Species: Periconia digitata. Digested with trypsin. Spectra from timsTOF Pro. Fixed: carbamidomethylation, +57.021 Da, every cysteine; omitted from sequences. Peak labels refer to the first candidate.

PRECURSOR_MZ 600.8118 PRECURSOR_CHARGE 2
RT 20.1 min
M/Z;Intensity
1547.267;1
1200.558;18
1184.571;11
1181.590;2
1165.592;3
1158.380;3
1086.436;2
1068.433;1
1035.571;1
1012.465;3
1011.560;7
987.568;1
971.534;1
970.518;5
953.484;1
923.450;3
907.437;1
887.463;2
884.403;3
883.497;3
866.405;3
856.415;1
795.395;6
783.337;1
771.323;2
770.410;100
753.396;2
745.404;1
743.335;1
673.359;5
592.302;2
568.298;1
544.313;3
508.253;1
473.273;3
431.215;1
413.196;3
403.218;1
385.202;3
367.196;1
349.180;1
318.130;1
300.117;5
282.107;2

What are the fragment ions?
{"y4": 473.273, "y5": 544.313, "y6": 673.359, "y7": 770.410, "y8": 883.497, "y9": 970.518, "b3": 318.130, "b4": 431.215, "y7-NH3": 753.396, "y9-NH3": 953.484, "b3-H2O": 300.117, "b4-H2O": 413.196, "a4": 403.218, "prec-NH3++": 592.302}

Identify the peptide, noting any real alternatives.
* ETSIPEAALNR - secure, 99%